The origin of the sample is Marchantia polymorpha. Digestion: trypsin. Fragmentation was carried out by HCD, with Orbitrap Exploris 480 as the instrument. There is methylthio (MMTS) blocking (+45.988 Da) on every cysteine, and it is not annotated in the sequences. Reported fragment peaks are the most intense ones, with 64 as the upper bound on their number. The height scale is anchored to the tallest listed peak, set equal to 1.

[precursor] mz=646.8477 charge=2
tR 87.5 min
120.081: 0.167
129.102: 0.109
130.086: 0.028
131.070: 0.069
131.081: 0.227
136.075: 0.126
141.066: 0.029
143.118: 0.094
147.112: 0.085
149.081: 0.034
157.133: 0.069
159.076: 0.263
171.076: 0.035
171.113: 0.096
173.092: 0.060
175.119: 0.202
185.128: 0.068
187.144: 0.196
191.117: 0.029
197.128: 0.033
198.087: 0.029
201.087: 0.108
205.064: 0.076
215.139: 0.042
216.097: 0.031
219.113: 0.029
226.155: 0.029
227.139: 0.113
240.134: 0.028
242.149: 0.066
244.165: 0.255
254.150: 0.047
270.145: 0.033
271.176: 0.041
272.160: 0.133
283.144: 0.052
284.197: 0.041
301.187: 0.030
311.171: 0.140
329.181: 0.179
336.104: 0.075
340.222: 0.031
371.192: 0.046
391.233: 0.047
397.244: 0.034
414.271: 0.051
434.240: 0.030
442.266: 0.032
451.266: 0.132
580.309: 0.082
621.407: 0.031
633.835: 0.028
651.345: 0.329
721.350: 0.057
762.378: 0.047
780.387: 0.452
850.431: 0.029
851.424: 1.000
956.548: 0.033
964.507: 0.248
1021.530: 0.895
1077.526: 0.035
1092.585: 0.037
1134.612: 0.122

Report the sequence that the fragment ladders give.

At charge 2+, a precursor m/z of 646.8477 gives a neutral mass of 1291.681 Da.

For the y series, read from the C-terminus and start from water plus a proton (19.018):
y1 175.119: +156.101 = R
y3 451.266: +276.147 = maybe L/I + Y; order not shown
y4 580.309: +129.043 = E
y5 651.345: +71.036 = A
y6 780.387: +129.042 = E
y7 851.424: +71.037 = A
y8 964.507: +113.083 = L/I
y9 1021.530: +57.023 = G
y10 1134.612: +113.082 = L/I
The gap from the last y ion to the whole peptide (MH+) is 158.08, which corresponds to maybe A + S, or G + T; order not shown

From a start of one proton (1.007), the b ions read from the N-terminal end:
b2 159.076: +158.069 = maybe A + S, or G + T; order not shown
b3 272.160: +113.084 = L/I
b4 329.181: +57.021 = G
b5 442.266: +113.085 = L/I

Partial sequence: [158.069]LGLAEAE[276.147]R. Any L could be I.

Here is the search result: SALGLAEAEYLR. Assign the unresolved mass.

SA weighs 158.069, for the gap of 158.069.
YL weighs 276.147, for the gap of 276.147.
Its calculated mass is 1291.677 Da, and the precursor gives 1291.681.

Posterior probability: 99%
Fragment assignments: 131.081: a2, 136.075: imm. Y, 141.066: b2-H2O, 143.118: int. LG-CO, 157.133: int. AL-CO, 159.076: b2, 171.113: int. LG, 173.092: int. AE-CO, 175.119: y1, 185.128: int. AL, 201.087: int. AE, 242.149: int. ALG, 244.165: a3, 254.150: b3-H2O, 271.176: y2-NH3, 272.160: b3, 284.197: int. LGL, 301.187: a4, 311.171: b4-H2O, 329.181: b4, 371.192: int. GLAE, 414.271: a5, 434.240: y3-NH3, 442.266: b5, 451.266: y3, 580.309: y4, 651.345: y5, 762.378: y6-H2O, 780.387: y6, 851.424: y7, 964.507: y8, 1021.530: y9, 1134.612: y10